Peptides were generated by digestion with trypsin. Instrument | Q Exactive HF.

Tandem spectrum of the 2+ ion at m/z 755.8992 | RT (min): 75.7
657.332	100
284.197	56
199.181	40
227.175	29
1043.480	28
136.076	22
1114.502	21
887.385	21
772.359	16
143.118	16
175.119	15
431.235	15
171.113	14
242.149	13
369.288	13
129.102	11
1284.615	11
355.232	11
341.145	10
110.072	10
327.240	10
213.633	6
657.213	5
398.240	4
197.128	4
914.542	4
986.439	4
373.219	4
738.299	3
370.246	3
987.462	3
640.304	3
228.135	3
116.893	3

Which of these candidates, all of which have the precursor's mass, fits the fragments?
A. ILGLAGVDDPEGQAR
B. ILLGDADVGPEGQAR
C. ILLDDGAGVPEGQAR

A: ILGLAGVDDPEGQAR. Count of matched b and y ions: 11 for A, 6 for B and 5 for C.

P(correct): 99%
Marked peaks: 143.118 -> int LG-CO, 171.113 -> int LG, 175.119 -> y1+, 199.181 -> a2+, 227.175 -> b2+, 228.135 -> int AGV, 242.149 -> int GLA, 284.197 -> b3+, 355.232 -> int LGLA, 431.235 -> y4+, 640.304 -> y6-NH3+, 657.332 -> y6+, 772.359 -> y7+, 887.385 -> y8+, 986.439 -> y9+, 1043.480 -> y10+, 1114.502 -> y11+, 1284.615 -> y13+